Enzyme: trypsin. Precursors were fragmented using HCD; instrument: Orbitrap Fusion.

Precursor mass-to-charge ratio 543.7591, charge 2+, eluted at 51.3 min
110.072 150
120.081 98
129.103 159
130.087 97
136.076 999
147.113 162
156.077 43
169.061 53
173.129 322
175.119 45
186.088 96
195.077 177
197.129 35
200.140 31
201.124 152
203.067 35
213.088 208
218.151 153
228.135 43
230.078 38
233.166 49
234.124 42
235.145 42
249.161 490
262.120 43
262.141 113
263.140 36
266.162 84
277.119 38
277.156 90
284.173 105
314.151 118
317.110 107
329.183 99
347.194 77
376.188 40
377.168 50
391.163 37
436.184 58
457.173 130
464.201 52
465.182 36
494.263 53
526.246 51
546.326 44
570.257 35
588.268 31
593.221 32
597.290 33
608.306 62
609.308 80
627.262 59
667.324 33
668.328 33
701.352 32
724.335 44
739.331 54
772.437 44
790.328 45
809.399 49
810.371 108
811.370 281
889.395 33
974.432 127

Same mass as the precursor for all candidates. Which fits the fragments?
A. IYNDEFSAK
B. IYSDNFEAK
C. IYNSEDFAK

B, namely IYSDNFEAK.

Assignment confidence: 99%
What each peak is: {"120.081": "F immonium", "129.103": "y1-H2O", "130.087": "y1-NH3", "136.076": "Y immonium", "147.113": "y1", "200.140": "y2-H2O", "201.124": "y2-NH3", "203.067": "internal-SD", "218.151": "y2", "230.078": "internal-DN", "234.124": "internal-NF-CO", "249.161": "a2", "262.120": "internal-NF", "277.119": "internal-FE", "277.156": "b2", "317.110": "internal-SDN", "329.183": "y3-H2O", "347.194": "y3", "391.163": "internal-NFE", "494.263": "y4", "608.306": "y5", "810.371": "y7"}